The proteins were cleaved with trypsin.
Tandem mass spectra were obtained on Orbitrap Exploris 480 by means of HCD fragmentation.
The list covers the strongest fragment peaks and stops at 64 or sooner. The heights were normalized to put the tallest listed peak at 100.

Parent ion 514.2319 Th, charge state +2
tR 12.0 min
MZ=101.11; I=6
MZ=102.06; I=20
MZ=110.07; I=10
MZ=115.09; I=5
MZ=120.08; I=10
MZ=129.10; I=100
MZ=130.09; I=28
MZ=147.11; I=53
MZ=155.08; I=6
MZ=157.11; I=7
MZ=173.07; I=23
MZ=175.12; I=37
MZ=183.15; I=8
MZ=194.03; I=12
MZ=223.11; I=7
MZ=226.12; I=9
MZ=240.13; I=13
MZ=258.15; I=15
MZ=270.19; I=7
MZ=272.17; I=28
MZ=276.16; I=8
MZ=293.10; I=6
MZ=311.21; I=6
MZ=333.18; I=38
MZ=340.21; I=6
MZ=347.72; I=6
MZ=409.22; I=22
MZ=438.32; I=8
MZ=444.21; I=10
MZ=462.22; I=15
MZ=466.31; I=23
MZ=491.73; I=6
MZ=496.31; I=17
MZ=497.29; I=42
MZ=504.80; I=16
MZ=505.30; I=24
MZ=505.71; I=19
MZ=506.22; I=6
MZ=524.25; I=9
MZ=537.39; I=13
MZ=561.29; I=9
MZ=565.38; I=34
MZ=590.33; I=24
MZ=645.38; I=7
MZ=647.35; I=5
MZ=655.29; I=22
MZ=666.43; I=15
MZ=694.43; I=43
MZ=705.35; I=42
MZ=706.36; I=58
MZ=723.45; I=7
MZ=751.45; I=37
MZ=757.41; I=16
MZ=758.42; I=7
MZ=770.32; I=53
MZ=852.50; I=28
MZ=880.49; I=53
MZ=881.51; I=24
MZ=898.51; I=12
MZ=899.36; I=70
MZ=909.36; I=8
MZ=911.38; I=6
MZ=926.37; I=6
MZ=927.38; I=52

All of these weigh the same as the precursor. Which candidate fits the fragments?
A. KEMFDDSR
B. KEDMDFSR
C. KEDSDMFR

Candidate B.

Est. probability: 0.99
Explained peaks:
a1: 101.11
imm E: 102.06
imm F: 120.08
y1-H2O: 157.11
y1: 175.12
b2-H2O: 240.13
b2: 258.15
y3: 409.22
p-NH3^2: 505.71
y4: 524.25
y5: 655.29
y6: 770.32
y7: 899.36
Another precursor seems to contribute: RLPVVEGEK/2 at m/z 513.80, with y1 147.11, b2 270.19, y2 276.16, y3 333.18, y4 462.22, b4 466.31, y5 561.29, b5 565.38, b6 694.43, b7 751.45, y7 757.41, b8 880.49